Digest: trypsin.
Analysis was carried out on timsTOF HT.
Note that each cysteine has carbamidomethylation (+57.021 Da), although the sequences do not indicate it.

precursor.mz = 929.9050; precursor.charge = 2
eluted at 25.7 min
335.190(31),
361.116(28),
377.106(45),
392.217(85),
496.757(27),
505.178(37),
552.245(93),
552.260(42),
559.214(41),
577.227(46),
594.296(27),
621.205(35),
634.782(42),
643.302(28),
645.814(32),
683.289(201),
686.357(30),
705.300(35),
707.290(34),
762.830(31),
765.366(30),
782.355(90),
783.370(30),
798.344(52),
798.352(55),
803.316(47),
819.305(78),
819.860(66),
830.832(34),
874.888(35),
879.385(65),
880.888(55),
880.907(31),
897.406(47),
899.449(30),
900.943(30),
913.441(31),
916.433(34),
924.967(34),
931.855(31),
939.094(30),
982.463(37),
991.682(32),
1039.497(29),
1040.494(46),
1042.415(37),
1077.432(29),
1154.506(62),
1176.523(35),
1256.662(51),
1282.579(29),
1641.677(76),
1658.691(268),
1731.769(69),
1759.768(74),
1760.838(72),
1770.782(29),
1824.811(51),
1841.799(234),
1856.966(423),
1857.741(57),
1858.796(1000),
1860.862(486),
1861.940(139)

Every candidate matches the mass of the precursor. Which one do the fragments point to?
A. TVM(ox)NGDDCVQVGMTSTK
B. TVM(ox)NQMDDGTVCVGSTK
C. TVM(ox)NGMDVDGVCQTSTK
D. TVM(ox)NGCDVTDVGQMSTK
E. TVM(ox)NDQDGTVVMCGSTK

Candidate E. Tally of matched b and y ions: 3 for A, 4 for B, 3 for C, 4 for D and 15 for E.

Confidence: 99%
Ions assigned: 335.190 is y3, 392.217 is y4, 552.245 is y5, 559.214 is b5-H2O, 577.227 is b5, 683.289 is y6, 705.300 is b6, 782.355 is y7, 879.385 is y16++, 982.463 is y9, 1039.497 is y10, 1077.432 is b10, 1154.506 is y11, 1176.523 is b11, 1282.579 is y12, 1641.677 is y15-NH3, 1658.691 is y15, 1858.796 is prec